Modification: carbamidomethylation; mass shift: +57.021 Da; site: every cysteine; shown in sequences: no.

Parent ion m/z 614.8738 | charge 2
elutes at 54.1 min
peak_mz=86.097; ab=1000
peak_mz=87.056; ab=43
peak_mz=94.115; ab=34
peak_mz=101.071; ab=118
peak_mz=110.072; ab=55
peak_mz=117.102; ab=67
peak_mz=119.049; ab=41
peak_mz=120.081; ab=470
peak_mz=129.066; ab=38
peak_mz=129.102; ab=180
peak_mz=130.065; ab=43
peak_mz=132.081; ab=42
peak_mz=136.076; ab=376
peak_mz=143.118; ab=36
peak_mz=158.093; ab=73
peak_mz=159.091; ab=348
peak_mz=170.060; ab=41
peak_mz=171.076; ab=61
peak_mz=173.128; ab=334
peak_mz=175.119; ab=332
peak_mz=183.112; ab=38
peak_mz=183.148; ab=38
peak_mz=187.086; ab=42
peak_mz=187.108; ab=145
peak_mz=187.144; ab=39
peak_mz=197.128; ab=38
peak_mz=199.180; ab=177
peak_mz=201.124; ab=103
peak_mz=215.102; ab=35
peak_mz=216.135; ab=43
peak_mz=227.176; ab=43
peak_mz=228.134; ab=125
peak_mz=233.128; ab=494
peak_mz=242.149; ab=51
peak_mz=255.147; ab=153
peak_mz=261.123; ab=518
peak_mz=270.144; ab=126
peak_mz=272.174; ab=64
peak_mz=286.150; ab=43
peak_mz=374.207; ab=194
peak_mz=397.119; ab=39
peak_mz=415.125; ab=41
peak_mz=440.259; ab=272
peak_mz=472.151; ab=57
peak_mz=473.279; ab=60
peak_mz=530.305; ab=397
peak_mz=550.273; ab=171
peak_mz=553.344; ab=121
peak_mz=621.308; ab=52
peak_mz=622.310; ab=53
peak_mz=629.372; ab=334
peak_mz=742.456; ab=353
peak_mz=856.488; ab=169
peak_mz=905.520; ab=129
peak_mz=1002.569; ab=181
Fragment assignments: 86.097 imm L/I, 101.071 imm Q, 136.076 imm Y, 158.093 y1-NH3, 175.119 y1, 199.180 a2, 227.176 b2, 228.134 int GVA, 233.128 int PY-CO, 261.123 int PY, 286.150 y2-NH3, 374.207 int LPY, 473.279 y4, 530.305 y5, 629.372 y6, 742.456 y7, 905.520 y8, 1002.569 y9
Peptide: LLPYIVGVAQR
Confidence: very strong, 99%
Modifications: none
Cleavages seen: 7 of 10
Source protein: Collagen alpha-3(VI) chain (COL6A3, P12111)
Position in protein: 415-425
Taxon: Homo sapiens
Residues whose order the peaks leave open: V8-Q10

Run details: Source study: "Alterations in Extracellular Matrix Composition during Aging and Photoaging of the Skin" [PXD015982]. This sample is of Homo sapiens origin. Sample details: material: skin, forearm (sun-exposed). Digestion of the proteins employed trypsin. The mass spectrometer was LTQ Orbitrap Velos.